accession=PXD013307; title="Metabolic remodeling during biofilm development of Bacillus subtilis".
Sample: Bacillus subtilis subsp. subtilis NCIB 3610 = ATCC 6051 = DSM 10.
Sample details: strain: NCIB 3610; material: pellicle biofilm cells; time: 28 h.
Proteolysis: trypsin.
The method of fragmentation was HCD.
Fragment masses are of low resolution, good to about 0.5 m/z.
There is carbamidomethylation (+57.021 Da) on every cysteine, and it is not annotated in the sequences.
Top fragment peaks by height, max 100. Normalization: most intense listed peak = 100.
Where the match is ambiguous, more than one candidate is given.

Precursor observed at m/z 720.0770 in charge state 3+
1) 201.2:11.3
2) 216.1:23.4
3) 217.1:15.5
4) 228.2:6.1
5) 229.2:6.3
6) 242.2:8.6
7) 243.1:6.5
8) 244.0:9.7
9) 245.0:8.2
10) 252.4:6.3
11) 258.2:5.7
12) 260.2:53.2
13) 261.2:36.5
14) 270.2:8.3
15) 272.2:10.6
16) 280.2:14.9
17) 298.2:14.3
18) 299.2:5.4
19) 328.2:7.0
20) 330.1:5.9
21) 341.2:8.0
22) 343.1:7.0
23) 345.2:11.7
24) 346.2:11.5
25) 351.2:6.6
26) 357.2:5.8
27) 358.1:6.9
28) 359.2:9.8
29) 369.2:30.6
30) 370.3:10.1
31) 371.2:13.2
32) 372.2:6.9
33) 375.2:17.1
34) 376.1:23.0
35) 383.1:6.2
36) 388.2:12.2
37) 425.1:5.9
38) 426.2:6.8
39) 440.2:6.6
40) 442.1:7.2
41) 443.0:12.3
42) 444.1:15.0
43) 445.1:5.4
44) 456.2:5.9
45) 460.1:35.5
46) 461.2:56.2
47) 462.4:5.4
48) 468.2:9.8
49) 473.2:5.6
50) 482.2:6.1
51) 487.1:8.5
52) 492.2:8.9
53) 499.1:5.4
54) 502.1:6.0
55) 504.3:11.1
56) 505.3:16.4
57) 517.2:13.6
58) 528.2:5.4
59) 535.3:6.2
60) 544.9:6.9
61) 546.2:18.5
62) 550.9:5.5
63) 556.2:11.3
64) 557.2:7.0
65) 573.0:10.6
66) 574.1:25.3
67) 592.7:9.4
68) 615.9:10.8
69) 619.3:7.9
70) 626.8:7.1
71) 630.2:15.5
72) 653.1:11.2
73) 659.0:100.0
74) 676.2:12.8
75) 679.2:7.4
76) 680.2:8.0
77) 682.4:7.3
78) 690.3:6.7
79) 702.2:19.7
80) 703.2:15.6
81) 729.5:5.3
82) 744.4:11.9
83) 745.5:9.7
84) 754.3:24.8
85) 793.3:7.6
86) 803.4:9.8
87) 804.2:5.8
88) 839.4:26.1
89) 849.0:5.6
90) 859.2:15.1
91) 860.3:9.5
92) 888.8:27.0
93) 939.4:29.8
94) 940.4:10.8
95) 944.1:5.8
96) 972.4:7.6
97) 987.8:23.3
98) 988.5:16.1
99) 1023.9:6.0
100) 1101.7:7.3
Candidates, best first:
  IAPTVAVKYDKLDNIEQLK 99%
PTMs: none
Elemental formula: C98H164N24O30
Theoretical neutral mass: 2157.2045 Da
Cleavages seen: 15 of 18
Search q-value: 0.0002
Source protein: Iron(3+)-hydroxamate-binding protein FhuD (fhuD, P37580)
Residues: 135-153
Organism: Bacillus subtilis
Measured neutral mass: 2157.209 Da
Peak identities: y2 (260.2), y3 (388.2), y4 (517.2), y5 (630.2), y6 (744.4), y7 (859.2), y8 (972.4), y9(2+) (550.9), y11(3+) (460.1), y12(2+) (754.3), y13(2+) (803.4), y15(2+) (888.8), y15(3+) (592.7), y16(2+) (939.4), y17(2+) (987.8), y17(3+) (659.0), b4 (383.1), b5 (482.2), y4-18 (499.1), b6-18 (535.3), y7 iso1 (860.3)